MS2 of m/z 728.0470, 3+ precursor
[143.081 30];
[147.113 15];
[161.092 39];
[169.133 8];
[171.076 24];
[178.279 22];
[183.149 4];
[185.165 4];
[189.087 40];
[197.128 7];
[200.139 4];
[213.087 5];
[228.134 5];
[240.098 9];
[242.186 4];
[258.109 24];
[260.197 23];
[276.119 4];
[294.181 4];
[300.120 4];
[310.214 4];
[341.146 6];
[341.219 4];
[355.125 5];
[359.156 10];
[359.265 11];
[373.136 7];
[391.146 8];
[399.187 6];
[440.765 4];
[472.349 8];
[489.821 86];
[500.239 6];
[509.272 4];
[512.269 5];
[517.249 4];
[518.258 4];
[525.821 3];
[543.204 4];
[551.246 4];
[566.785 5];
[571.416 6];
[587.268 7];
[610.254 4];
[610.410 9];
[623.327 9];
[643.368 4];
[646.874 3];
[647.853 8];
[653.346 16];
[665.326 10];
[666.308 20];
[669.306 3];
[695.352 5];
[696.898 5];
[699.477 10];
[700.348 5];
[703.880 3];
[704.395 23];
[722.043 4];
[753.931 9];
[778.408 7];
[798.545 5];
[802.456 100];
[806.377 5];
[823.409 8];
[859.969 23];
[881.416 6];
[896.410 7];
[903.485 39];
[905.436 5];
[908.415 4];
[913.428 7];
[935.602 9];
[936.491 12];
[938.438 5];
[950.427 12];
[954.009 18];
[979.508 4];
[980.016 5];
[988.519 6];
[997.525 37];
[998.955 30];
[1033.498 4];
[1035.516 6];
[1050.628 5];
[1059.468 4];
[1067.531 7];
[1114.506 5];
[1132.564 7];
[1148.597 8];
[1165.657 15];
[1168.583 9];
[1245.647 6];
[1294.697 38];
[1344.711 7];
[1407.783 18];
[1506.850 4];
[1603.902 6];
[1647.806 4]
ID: STSTSDPVIEDDHVQVLVLK
Probability: 0.99
Modifications: none
Elemental formula: C94H156N24O35
Monoisotopic mass: 2181.1165 Da
Explained intensity: 56%
Annotated peaks:
147.11: y1 +K
260.20: y2 +L
359.27: y3 +V
472.35: y4 +L
571.42: y5 +V
699.48: y6 +Q
798.55: y7 +V
935.60: y8 +H
1050.63: y9 +D
525.82: y9^2+
1165.66: y10 +D
1294.70: y11 +E
647.85: y11^2+
1407.78: y12 +I
704.40: y12^2+
1506.85: y13 +V
753.93: y13^2+
1603.90: y14 +P
802.46: y14^2+
859.97: y15^2+ +D
903.49: y16^2+ +S
954.01: y17^2+ +T
997.53: y18^2+ +S
189.09: b2 +ST
276.12: b3 +S
242.19: y2-H2O
988.52: y18-H2O^2+
171.08: b2-H2O
258.11: b3-H2O
359.16: b4-H2O
161.09: a2
722.04: p-H2O^3+
169.13: internal PV-CO
197.13: internal PV
200.14: internal VQ-CO
213.09: internal DP
228.13: internal VQ
300.12: internal SDP
310.21: internal PVI
341.22: internal QVL
391.15: internal STSD
399.19: internal SDPV
669.31: internal PVIEDD

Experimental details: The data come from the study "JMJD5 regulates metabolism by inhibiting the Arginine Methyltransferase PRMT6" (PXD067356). Organisms in this study: Homo sapiens and Mus musculus. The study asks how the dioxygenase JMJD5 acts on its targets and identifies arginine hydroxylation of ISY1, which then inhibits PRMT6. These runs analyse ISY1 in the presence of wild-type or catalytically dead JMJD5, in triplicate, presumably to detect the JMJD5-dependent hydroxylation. The sample: genotype: JMJD5 wild type. Proteins were digested with trypsin. These are HCD spectra acquired on Orbitrap Fusion Lumos.